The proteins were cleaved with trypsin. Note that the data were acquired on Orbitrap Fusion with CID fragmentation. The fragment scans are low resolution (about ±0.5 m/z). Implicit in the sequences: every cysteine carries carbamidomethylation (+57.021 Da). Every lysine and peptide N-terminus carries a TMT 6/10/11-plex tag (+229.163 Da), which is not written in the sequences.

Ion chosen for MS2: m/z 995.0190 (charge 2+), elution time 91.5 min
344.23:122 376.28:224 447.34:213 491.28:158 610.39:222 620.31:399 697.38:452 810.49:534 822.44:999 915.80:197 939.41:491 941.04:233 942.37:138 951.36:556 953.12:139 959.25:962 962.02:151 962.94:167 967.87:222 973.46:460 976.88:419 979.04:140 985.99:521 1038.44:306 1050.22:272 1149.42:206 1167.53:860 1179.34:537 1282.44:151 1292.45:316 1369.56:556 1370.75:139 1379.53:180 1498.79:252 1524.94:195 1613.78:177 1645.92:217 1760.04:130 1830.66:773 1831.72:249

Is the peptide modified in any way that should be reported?
Nope.

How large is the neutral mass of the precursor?
From (m/z − 1.00728) × 2 we get 1988.023 Da.

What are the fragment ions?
{"822.44": "b5", "1167.53": "y8", "951.36": "b6", "1369.56": "y10", "1179.34": "b8", "810.49": "y5", "985.99": "p-H2O++", "939.41": "y6", "697.38": "y4", "620.31": "b3", "1292.45": "b9", "1038.44": "y7", "1050.22": "b7", "1498.79": "y11", "376.28": "y1", "610.39": "y3", "1645.92": "y12", "447.34": "y2", "1379.53": "b10", "1613.78": "b12", "491.28": "b2", "1282.44": "y9", "1370.75": "y10 iso1", "344.23": "b1"}

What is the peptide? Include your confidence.
NFESDEVELSYAK (prob. 0.99)

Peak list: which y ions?
y1, y2, y3, y4, y5, y6, y7, y8, y9, y10, y11 and y12.

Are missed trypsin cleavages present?
Zero missed sites.